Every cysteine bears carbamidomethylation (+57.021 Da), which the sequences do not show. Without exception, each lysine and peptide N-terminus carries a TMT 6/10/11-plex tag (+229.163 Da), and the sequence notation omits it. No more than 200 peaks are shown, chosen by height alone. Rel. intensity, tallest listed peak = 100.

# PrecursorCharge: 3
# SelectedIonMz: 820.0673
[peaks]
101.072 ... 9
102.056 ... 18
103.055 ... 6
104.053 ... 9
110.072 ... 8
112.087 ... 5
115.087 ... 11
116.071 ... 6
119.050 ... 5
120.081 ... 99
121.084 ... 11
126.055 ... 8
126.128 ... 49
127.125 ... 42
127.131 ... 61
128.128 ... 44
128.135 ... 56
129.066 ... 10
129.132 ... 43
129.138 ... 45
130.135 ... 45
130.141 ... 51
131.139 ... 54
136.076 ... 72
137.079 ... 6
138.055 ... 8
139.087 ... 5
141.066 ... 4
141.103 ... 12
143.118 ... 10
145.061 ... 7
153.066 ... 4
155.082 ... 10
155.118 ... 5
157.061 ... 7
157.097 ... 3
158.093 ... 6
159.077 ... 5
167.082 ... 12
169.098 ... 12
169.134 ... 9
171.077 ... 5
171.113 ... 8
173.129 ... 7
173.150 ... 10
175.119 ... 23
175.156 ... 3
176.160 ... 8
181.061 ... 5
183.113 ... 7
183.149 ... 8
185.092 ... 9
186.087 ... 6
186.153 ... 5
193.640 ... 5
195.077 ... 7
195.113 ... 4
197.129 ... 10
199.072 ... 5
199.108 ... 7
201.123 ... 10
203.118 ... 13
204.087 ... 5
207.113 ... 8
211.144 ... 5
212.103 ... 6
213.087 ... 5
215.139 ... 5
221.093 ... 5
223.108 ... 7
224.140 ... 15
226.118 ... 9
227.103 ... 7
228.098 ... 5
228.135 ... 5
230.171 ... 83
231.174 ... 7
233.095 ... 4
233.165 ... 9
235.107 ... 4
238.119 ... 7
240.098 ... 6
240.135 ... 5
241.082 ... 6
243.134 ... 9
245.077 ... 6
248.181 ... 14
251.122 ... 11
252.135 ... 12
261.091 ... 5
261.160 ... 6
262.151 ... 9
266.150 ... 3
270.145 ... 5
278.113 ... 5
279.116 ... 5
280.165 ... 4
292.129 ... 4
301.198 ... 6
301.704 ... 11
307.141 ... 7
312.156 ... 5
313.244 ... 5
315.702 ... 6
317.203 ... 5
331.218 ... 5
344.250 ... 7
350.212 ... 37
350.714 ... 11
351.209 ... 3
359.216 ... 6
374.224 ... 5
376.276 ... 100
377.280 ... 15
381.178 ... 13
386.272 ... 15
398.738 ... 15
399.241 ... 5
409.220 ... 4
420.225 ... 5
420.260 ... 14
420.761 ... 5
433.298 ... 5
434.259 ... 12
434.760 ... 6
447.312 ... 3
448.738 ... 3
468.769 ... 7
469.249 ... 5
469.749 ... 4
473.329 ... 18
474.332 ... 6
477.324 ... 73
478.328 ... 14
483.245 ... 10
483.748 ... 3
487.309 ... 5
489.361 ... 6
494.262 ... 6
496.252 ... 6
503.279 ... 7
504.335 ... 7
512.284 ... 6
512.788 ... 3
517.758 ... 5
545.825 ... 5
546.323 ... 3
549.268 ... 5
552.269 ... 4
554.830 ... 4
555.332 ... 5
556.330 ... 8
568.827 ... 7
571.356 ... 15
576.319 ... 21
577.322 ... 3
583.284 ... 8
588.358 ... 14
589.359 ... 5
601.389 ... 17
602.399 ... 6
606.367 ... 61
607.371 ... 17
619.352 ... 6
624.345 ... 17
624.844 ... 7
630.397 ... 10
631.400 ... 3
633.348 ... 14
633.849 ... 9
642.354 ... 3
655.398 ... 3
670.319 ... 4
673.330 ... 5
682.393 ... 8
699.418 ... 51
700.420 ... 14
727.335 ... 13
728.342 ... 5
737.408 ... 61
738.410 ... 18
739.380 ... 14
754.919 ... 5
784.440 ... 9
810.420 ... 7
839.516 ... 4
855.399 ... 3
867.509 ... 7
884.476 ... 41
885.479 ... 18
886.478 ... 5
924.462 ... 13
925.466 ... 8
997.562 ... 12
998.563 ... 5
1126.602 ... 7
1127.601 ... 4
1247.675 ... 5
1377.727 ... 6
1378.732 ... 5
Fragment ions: 102.056 immonium E; 104.053 immonium M; 112.087 immonium R-NH3; 120.081 immonium F; 121.084 immonium F M+1; 126.128 reporter; 127.125 reporter; 127.131 reporter; 128.128 reporter; 128.135 reporter; 129.132 reporter; 129.138 reporter; 130.135 reporter; 130.141 reporter; 131.139 reporter; 141.103 int. PA-CO; 169.098 int. PA; 173.129 int. SL-CO; 183.113 int. SL-H2O; 193.640 b1++; 201.123 int. SL; 215.139 int. LE-CO; 230.171 cleaved tag; 231.174 cleaved tag M+1; 233.095 int. ME-CO; 233.165 int. LF-CO; 243.134 int. LE; 251.122 int. FM-CO; 261.091 int. ME; 261.160 int. LF; 279.116 int. FM; 315.702 b3++; 350.212 b4-H3PO4++; 350.714 b4-H3PO4++ M+1; 351.209 b4-H3PO4++ M+2; 376.276 y1; 377.280 y1 M+1; 386.272 b1; 398.738 b5-H3PO4++; 399.241 b5-H3PO4++ M+1; 434.259 b6-H3PO4++; 434.760 b6-H3PO4++ M+1; 477.324 y2; 478.328 y2 M+1; 483.245 b6++; 483.748 b6++ M+1; 503.279 int. LELF; 517.758 b7-H3PO4++; 588.358 y3-H2O; 589.359 y3-H2O M+1; 606.367 y3; 607.371 y3 M+1; 630.397 b3; 631.400 b3 M+1; 699.418 b4-H3PO4; 700.420 b4-H3PO4 M+1; 737.408 y4; 738.410 y4 M+1; 867.509 b6-H3PO4; 884.476 y5; 885.479 y5 M+1; 886.478 y5 M+2; 997.562 y6; 998.563 y6 M+1; 1126.602 y7; 1127.601 y7 M+1
Putative peptide: RMLS[Phospho]PAS[Phospho]SLELFMETK
Match probability: 50%
Other candidates: RMLS[Phospho]PASS[Phospho]LELFMETK, probability 50%
Source protein: Transcription factor HIVEP2 (HIVEP2, P31629)

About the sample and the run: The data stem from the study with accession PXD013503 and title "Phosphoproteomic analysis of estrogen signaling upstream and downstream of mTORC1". Sample source (organism): Homo sapiens. Sample conditions: strain: MCF-7; material: cells; mixed conditions: estrogen; estrogen plus rapamycin. Note that the instrument was Q Exactive.